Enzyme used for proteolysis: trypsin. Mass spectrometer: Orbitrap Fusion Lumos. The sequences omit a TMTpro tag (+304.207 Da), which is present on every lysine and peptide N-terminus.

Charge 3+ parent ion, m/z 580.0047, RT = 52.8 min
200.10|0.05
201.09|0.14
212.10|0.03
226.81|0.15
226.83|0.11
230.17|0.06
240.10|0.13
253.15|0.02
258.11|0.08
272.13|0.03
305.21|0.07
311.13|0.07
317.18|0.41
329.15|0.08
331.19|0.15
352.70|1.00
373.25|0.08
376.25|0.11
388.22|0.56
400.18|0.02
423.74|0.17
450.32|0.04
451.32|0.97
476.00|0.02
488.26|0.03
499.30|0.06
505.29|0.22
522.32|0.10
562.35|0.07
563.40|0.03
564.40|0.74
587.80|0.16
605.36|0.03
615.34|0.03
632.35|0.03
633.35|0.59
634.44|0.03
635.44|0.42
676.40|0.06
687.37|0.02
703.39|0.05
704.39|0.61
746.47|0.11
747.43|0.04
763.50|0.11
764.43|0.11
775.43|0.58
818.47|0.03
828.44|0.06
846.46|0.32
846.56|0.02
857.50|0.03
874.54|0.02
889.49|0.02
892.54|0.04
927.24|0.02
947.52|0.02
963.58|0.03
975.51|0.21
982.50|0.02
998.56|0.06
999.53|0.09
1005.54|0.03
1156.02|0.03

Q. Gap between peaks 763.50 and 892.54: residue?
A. Measured gap 129.04 versus residue mass 129.04: a match to glutamate (E).

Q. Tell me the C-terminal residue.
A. Lysine, i.e. K.

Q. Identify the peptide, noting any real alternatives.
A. AEQAAAEQALK - confident

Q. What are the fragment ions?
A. 451.32 y_1 | 564.40 y_2 | 635.44 y_3 | 763.50 y_4 | 892.54 y_5 | 963.58 y_6 | 376.25 b_1 | 505.29 b_2 | 633.35 b_3 | 704.39 b_4 | 775.43 b_5 | 846.46 b_6 | 975.51 b_7 | 746.47 y_4-NH3 | 874.54 y_5-H2O | 615.34 b_3-H2O | 687.37 b_4-NH3 | 605.36 a_3 | 676.40 a_4 | 818.47 a_6 | 947.52 a_7 | 200.10 int. QA | 201.09 int. AE | 240.10 int. EQ-H2O | 258.11 int. EQ | 272.13 int. AAE | 311.13 int. EQA-H2O | 329.15 int. EQA | 400.18 int. EQAA | 305.21 intact tag

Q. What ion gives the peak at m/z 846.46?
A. m/z 846.46 is b_6: the first 6 residues (AEQAAA), charge 1+.

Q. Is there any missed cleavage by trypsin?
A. None were missed.

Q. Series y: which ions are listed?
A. y1, y2, y3, y4, y5 and y6.

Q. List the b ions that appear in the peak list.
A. b1, b2, b3, b4, b5, b6 and b7.